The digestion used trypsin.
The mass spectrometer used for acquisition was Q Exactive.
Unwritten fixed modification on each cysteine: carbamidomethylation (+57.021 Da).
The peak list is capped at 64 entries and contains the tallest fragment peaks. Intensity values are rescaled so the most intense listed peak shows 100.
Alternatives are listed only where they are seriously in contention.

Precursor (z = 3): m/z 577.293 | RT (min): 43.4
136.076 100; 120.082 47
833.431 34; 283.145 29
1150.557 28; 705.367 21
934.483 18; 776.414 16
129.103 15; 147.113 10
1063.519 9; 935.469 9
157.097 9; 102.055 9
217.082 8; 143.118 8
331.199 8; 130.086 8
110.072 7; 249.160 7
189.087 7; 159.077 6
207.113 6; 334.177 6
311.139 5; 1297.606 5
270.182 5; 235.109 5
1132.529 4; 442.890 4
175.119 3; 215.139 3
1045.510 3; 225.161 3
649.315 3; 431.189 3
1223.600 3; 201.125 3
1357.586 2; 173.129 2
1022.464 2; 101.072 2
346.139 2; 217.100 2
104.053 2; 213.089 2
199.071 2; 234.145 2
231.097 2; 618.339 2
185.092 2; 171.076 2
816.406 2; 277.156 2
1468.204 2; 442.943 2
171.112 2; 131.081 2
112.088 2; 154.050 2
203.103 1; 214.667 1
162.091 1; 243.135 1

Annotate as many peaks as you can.
147.113 -> y1+, 234.145 -> y2+, 331.199 -> y3+, 618.339 -> y5+, 705.367 -> y6+, 776.414 -> y7+, 833.431 -> y8+, 934.483 -> y9+, 1063.519 -> y10+, 1150.557 -> y11+, 1297.606 -> y12+, 649.315 -> y12++, 157.097 -> b2+, 270.182 -> b3+, 130.086 -> y1-NH3+, 816.406 -> y8-NH3+, 1045.510 -> y10-H2O+, 1132.529 -> y11-H2O+, 129.103 -> a2+, 131.081 -> internal TG-CO, 143.118 -> internal GI-CO, 159.077 -> internal TG, 171.112 -> internal GI, 185.092 -> internal PS, 189.087 -> internal SE-CO, 199.071 -> internal SE-H2O, 203.103 -> internal ET-CO, 207.113 -> internal FS-CO, 213.089 -> internal ET-H2O, 217.082 -> internal SE, 231.097 -> internal ET, 235.109 -> internal FS, 249.160 -> internal IY-CO, 277.156 -> internal IY, 283.145 -> internal YF-CO, 311.139 -> internal YF, 334.177 -> internal GIY, 102.055 -> immonium E, 104.053 -> immonium M, 112.088 -> immonium R-NH3, 120.082 -> immonium F, 136.076 -> immonium Y

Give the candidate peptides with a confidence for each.
VGIYFSETGASMRPSK (prob. 0.99)

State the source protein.
Kinase, PfkB family (FUT82_03075, A0A0B7GU92, Treponema phagedenis), residues 87 to 102.